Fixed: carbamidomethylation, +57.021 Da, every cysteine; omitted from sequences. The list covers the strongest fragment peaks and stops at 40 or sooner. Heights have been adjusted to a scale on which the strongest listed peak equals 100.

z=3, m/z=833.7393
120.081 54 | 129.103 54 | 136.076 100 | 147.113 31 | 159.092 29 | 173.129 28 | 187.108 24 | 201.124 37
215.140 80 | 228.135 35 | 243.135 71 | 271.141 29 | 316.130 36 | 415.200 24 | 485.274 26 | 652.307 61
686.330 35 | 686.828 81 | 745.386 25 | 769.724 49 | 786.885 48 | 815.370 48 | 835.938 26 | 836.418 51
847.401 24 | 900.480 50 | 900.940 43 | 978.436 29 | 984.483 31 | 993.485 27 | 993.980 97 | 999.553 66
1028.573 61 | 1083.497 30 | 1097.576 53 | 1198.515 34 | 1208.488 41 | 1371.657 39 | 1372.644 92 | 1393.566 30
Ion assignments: y1 147.113 | y7 847.401 | y12 1372.644 | y12++ 686.828 | y14++ 786.885 | y15++ 836.418 | y16++ 900.940 | y17++ 993.980 | b2 243.135 | y1-H2O 129.103 | y7-H2O++ 415.200 | a2 215.140 | SL-CO internal 173.129 | VS internal 187.108 | SL internal 201.124 | NGV internal 271.141 | WE internal 316.130 | Y immonium 136.076 | W immonium 159.092
Possible sequences: {"LENGVWEVSLPEDALHN(+0.98)GDLYK": 0.80}

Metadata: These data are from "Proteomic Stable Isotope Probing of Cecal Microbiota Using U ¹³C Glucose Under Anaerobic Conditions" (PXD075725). Experimental condition: organism: mouse cecal microbiota; treatment: 100% U-13C glucose labelling; medium: deoxygenated M9 medium with 0.3 g/L sodium thioglycolate; setting: anaerobic incubation. Proteins were subjected to digestion with trypsin. Run on Orbitrap Fusion Lumos, fragmented with HCD.